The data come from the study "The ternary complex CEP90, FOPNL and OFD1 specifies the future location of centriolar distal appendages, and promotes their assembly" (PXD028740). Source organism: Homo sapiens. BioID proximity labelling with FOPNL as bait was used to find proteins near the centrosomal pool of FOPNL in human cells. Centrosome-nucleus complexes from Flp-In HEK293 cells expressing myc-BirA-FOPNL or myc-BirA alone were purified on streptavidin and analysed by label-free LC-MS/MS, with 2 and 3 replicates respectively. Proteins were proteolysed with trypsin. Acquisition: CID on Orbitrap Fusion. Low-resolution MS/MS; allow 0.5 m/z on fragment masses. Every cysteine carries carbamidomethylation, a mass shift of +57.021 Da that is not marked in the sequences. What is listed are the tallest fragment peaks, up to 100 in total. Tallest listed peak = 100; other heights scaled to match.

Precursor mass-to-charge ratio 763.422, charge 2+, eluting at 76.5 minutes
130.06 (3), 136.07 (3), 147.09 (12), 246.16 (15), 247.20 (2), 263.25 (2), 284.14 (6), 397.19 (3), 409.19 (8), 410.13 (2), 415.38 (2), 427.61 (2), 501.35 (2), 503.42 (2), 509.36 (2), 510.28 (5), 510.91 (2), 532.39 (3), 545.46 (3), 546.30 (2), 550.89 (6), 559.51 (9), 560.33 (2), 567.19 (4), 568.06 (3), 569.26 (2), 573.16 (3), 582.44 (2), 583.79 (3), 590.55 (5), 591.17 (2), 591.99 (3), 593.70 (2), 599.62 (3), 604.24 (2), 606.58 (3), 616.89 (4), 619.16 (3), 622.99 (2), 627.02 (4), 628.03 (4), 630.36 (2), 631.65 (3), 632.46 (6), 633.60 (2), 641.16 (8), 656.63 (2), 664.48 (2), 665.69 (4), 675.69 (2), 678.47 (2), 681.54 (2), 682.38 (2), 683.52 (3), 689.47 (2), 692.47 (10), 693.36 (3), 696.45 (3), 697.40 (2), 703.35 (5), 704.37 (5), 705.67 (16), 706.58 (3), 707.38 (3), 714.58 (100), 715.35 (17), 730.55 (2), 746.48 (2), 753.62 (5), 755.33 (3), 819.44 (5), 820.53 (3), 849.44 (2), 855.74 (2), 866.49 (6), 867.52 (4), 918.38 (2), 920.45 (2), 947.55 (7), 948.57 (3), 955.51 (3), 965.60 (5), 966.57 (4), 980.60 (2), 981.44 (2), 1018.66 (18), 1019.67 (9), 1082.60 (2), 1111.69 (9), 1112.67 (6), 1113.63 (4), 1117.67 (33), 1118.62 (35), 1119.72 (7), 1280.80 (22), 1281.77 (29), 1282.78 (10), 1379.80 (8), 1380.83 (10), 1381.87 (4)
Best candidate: VTTLPGHIQAVYVQ
Probability: 99%
Calculated mass: 1524.8300 Da | Share of listed intensity explained: 31% | Bond coverage: 7 of 13 | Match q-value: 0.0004 | Protein match: AP-3 complex subunit delta-1 (AP3D1, O14617) | Position in protein: 511-524 | Organism: Homo sapiens | Order taken from the database: V1-L4, P5-I8
Peak annotations:
m/z 147.09: y1
m/z 246.16: y2
m/z 409.19: y3
m/z 707.38: y6
m/z 1111.69: y10
m/z 415.38: b4
m/z 819.44: b8
m/z 947.55: b9
m/z 1018.66: b10
m/z 1117.67: b11
m/z 559.51: b11^2
m/z 1280.80: b12
m/z 641.16: b12^2
m/z 1379.80: b13
m/z 130.06: y1-NH3
m/z 284.14: b3-H2O
m/z 397.19: b4-H2O
m/z 136.07: imm. Y
m/z 410.13: y3 iso1
m/z 948.57: b9 iso1
m/z 1019.67: b10 iso1
m/z 1112.67: y10 iso1